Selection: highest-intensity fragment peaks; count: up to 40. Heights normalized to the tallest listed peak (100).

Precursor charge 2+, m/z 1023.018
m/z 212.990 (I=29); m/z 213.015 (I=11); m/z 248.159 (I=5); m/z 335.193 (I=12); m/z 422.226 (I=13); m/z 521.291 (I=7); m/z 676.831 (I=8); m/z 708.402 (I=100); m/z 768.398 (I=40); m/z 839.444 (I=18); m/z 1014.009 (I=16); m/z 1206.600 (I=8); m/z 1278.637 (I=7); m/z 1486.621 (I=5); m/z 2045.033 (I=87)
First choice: RPVSGVGDAPGTSNGATVSSTK
Assignment confidence: strong, 90%
PTMs: none
Elemental formula: C83H141N27O33
Protein match: Zinc finger protein 592 (ZNF592, Q92610)
Protein positions: 1097-1118
Species: Homo sapiens
Observed mass: 2044.021 Da
Order taken from the database: R1-D8, P10-G15, A16-T17, T21-K22
Peak assignments:
248.159 y2
335.193 y3
422.226 y4
521.291 y5
1206.600 y13
768.398 b8
839.444 b9
676.831 b15 2+
1014.009 p-H2O 2+
2045.033 p

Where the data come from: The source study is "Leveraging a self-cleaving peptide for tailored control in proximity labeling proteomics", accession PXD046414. organism=Homo sapiens. Sample details: material: cells; extract: streptavidin pull-down of biotinylated proteins. The protein sample was treated with trypsin for digestion. Run on Q Exactive HF. The software merged each recognised isotope cluster into one peak at charge 1.